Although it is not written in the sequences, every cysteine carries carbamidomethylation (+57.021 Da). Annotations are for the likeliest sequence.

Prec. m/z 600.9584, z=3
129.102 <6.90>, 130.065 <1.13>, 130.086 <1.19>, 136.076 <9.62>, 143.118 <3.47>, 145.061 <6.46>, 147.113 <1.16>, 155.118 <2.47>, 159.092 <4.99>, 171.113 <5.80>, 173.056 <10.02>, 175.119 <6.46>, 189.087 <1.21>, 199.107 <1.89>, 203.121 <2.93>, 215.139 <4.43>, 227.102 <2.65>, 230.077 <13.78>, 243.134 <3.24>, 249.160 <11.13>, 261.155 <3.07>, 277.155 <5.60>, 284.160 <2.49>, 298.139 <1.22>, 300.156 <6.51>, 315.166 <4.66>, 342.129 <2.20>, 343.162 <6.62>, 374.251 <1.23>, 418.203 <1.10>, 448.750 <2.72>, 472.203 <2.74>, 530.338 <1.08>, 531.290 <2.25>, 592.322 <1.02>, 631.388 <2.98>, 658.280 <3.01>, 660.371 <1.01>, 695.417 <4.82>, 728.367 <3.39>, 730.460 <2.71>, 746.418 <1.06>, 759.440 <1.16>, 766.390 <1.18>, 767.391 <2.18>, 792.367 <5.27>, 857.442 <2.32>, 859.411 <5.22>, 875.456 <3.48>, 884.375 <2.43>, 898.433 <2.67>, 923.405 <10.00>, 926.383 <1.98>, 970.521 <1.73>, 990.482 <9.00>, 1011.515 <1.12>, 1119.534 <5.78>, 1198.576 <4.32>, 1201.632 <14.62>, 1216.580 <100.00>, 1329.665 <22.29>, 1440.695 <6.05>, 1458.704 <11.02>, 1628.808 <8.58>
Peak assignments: 175.119 = y1; 374.251 = y3; 631.388 = y5; 746.418 = y6; 875.456 = y7; 990.482 = y8; 1119.534 = y9; 1216.580 = y10; 1329.665 = y11; 1458.704 = y12; 1628.808 = y14; 173.056 = b1; 230.077 = b2; 343.162 = b3; 472.203 = b4; 857.442 = y7-H2O; 1198.576 = y10-H2O; 1440.695 = y12-H2O; 145.061 = a1; 315.166 = a3; 143.118 = int GL-CO; 171.113 = int GL; 199.107 = int PE-CO; 215.139 = int LE-CO; 227.102 = int PE; 243.134 = int LE; 300.156 = int GLE; 342.129 = int PED
Potential peptides:
#1 (+43.01)-EGLELPEDEDEKKAR [highly likely]
Bonds covered: 12 of 14
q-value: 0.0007
Residues the ladder does not order: E11-K12, K13-A14

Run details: The sample was sourced from Nematostella vectensis. Digestion was done with trypsin. The mass spectrometer was Q Exactive. These are deconvoluted peaks, so an ion of higher charge, the precursor included, can appear at its 1+ m/z.